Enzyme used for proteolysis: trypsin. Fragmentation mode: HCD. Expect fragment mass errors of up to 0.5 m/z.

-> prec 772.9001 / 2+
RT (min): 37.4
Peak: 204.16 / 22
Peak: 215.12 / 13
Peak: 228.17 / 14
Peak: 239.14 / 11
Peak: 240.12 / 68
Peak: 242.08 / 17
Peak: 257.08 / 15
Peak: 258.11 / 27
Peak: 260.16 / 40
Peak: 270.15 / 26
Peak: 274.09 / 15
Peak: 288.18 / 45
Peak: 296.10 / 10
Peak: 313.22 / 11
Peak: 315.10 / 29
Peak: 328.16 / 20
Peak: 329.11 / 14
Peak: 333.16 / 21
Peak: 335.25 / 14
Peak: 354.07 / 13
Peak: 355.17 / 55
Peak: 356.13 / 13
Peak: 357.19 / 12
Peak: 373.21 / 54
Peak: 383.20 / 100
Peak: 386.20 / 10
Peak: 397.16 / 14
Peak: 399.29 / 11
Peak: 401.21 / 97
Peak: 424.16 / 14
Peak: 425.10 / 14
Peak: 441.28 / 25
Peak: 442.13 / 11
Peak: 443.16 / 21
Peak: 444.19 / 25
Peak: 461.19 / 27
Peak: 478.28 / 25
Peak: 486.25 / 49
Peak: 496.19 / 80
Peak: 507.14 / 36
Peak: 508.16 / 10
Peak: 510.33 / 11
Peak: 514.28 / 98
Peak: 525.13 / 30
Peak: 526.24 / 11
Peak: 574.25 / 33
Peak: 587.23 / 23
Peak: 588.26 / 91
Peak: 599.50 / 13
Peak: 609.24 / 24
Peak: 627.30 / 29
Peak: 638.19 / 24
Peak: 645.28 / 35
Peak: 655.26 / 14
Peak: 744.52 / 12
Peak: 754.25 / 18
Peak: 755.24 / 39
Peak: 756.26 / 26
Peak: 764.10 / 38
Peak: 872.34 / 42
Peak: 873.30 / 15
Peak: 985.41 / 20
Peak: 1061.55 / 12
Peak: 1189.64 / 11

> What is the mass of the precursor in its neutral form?
The m/z less the proton mass (1.00728), all multiplied by 2, is 1543.786 Da.

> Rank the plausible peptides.
QQDSTLVQALQEGK - 99%

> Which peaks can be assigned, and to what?
204.16	y2+
333.16	y3+
461.19	y4+
574.25	y5+
645.28	y6+
872.34	y8+
985.41	y9+
587.23	y11++
257.08	b2+
315.10	y3-H2O+
443.16	y4-H2O+
444.19	y4-NH3+
627.30	y6-H2O+
239.14	b2-H2O+
240.12	b2-NH3+
354.07	b3-H2O+
355.17	b3-NH3+
655.26	b6-H2O+
754.25	b7-H2O+
764.10	parent-H2O++
356.13	b3-NH3+ isotope
873.30	y8+ isotope